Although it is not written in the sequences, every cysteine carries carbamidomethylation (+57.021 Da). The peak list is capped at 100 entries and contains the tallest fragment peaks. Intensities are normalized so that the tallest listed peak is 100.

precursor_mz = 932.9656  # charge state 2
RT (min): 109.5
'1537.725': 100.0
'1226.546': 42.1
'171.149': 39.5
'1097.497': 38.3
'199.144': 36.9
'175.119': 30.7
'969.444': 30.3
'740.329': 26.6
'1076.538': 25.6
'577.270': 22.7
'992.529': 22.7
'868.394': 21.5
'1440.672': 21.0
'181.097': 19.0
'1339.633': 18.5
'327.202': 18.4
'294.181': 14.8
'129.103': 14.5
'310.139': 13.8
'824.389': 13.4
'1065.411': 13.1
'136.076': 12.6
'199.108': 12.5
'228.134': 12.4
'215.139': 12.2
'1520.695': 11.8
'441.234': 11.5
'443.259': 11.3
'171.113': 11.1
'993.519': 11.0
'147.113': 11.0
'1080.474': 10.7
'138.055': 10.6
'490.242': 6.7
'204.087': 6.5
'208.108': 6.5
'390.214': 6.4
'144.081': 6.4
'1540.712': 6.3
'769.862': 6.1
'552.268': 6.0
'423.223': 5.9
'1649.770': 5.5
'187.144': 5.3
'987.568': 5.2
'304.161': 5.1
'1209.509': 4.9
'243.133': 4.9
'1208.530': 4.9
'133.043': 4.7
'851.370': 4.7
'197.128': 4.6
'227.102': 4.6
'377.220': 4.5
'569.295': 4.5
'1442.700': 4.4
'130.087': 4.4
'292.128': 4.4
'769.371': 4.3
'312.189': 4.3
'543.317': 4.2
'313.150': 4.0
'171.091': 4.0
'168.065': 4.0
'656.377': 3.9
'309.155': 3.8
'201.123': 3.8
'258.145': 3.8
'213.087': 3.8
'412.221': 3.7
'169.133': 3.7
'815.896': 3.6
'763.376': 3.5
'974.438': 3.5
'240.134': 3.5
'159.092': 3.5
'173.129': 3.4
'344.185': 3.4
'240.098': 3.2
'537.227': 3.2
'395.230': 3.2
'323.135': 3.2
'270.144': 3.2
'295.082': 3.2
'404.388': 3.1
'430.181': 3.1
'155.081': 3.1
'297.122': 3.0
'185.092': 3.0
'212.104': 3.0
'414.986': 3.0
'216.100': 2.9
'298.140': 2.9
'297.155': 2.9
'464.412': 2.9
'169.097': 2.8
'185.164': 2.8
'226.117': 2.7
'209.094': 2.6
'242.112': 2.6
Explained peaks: 175.119 = y1 +R | 304.161 = y2 +E | 490.242 = y3 +W | 577.270 = y4 +S | 740.329 = y5 +Y | 868.394 = y6 +Q | 969.444 = y7 +T | 1097.497 = y8 +Q | 1226.546 = y9 +E | 1339.633 = y10 +L | 1440.672 = y11 +T | 1537.725 = y12 +P | 769.371 = y12^2 | 199.144 = b2 +VV | 327.202 = b3 +Q | 851.370 = y6-NH3 | 1080.474 = y8-NH3 | 1208.530 = y9-H2O | 1209.509 = y9-NH3 | 1520.695 = y12-NH3 | 824.389 = y13-H2O^2 | 171.149 = a2 | 171.113 = PT-CO internal | 181.097 = PT-H2O internal | 187.144 = TL-CO internal | 197.128 = TL-H2O internal | 199.108 = PT internal | 215.139 = TL internal | 226.117 = QP internal | 228.134 = VQ internal | 243.133 = LE internal | 292.128 = QY internal | 294.181 = PTL-H2O internal | 312.189 = PTL internal | 441.234 = PTLE internal | 569.295 = PTLEQ internal | 136.076 = Imm-Y | 159.092 = Imm-W
Call: VVQPTLEQTQYSWER selected as M+1
Certainty: 0.90
Mods: none | Theoretical neutral mass: 1862.9163 Da | Cleavages seen: 13 of 14 | Protein match: Diamine oxidase [copper-containing] (AOC1, P19801) | Location: 549-563 | Protein's organism: Homo sapiens | Precursor neutral mass: 1863.917 Da (M+1 peak) | Stretches of unproven order: none

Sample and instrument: In terms of species, the sample is from Homo sapiens. Digested with trypsin. Peptide fragmentation: HCD.